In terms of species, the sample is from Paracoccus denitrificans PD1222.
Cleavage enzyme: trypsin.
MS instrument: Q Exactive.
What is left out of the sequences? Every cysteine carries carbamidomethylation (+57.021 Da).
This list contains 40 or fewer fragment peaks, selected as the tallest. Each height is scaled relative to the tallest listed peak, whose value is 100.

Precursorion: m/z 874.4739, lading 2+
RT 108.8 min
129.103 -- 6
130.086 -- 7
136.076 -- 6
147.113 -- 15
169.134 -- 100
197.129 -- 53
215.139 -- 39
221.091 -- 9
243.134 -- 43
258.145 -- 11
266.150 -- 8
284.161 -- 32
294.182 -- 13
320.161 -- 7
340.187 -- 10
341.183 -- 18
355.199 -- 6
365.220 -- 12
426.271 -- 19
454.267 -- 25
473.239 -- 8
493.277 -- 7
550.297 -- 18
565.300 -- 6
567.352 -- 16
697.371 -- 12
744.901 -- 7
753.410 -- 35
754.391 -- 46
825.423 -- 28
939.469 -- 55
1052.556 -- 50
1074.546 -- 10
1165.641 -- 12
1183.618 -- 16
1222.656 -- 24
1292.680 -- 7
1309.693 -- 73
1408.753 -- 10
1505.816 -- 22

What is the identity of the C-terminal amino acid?
Lysine (K)

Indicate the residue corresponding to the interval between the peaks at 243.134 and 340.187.
Gap of 97.053 observed, consistent with residue mass 97.053 for proline (P).

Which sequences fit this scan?
1. IEPVSGLLNAGFGQAFK (confidence 99%)

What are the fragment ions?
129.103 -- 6 y1-H2O
130.086 -- 7 y1-NH3
136.076 -- 6 none
147.113 -- 15 y1
169.134 -- 100 int. PV-CO
197.129 -- 53 int. PV
215.139 -- 39 a2
221.091 -- 9 none
243.134 -- 43 b2
258.145 -- 11 int. SGL
266.150 -- 8 int. PVS-H2O
284.161 -- 32 int. PVS
294.182 -- 13 y2
320.161 -- 7 none
340.187 -- 10 b3
341.183 -- 18 int. PVSG
355.199 -- 6 none
365.220 -- 12 y3
426.271 -- 19 none
454.267 -- 25 int. PVSGL
473.239 -- 8 none
493.277 -- 7 y4
550.297 -- 18 y5
565.300 -- 6 b6-H2O
567.352 -- 16 int. PVSGLL
697.371 -- 12 y6
744.901 -- 7 y15-NH3^2+
753.410 -- 35 y15^2+
754.391 -- 46 y7
825.423 -- 28 y8
939.469 -- 55 y9
1052.556 -- 50 y10
1074.546 -- 10 none
1165.641 -- 12 y11
1183.618 -- 16 none
1222.656 -- 24 y12
1292.680 -- 7 y13-NH3
1309.693 -- 73 y13
1408.753 -- 10 y14
1505.816 -- 22 y15